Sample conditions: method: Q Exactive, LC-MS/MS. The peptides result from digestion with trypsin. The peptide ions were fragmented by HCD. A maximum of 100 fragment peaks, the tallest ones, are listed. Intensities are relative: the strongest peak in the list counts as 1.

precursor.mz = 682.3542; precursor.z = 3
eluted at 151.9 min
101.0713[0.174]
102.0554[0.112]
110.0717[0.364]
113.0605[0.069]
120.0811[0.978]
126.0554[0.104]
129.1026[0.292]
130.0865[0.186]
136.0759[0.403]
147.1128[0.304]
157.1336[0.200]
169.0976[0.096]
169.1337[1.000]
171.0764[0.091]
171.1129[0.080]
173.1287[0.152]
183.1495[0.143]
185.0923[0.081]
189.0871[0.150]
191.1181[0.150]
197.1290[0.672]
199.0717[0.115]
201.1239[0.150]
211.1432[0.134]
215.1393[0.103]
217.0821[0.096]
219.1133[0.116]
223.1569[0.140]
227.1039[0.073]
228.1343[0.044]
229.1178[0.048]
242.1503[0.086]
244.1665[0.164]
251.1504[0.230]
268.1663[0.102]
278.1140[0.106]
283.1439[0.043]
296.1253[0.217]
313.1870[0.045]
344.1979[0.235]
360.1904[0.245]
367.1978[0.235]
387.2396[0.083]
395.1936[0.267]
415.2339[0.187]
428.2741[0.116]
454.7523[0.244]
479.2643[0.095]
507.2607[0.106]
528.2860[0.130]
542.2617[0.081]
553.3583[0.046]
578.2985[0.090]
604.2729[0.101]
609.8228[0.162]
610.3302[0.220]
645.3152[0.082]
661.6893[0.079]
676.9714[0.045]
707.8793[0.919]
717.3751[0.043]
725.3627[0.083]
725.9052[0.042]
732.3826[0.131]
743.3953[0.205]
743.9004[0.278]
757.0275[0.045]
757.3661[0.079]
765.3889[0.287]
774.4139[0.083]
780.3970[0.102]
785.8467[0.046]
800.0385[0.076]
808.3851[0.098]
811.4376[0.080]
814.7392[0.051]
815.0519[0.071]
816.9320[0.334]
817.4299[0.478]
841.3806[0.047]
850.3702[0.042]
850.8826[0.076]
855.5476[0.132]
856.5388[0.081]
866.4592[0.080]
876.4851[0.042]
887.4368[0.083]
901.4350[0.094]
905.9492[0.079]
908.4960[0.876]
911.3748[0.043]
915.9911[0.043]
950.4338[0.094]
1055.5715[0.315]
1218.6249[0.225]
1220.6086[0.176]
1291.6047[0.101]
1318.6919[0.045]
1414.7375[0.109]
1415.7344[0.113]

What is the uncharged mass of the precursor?
The value is 2044.041 Da, the product of (m/z − 1.00728) and 3.

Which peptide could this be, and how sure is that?
ESPVFAPVYFPEELHRK, probability 0.99

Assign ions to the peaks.
147.1128 [y1]; 553.3583 [y4]; 811.4376 [y6]; 908.4960 [y7]; 454.7523 [y7 2+]; 1055.5715 [y8]; 528.2860 [y8 2+]; 1218.6249 [y9]; 609.8228 [y9 2+]; 1414.7375 [y11]; 707.8793 [y11 2+]; 743.3953 [y12 2+]; 816.9320 [y13 2+]; 866.4592 [y14 2+]; 610.3302 [y15 3+]; 217.0821 [b2]; 129.1026 [y1-H2O]; 130.0865 [y1-NH3]; 199.0717 [b2-H2O]; 296.1253 [b3-H2O]; 395.1936 [b4-H2O]; 542.2617 [b5-H2O]; 102.0554 [a1]; 189.0871 [a2]; 169.0976 [internal-AP]; 169.1337 [internal-PV-CO]; 185.0923 [internal-SP]; 191.1181 [internal-FA-CO]; 197.1290 [internal-PV]; 219.1133 [internal-FA]; 223.1569 [internal-LH-CO]; 227.1039 [internal-PE]; 251.1504 [internal-LH]; 268.1663 [internal-APV]; 344.1979 [internal-PVF]; 360.1904 [internal-PVY]; 415.2339 [internal-PVFA]; 507.2607 [internal-PVYF]; 110.0717 [imm. H]; 120.0811 [imm. F]; 136.0759 [imm. Y]; 743.9004 [y12 2+ isotope]; 817.4299 [y13 2+ isotope]; 1415.7344 [y11 isotope]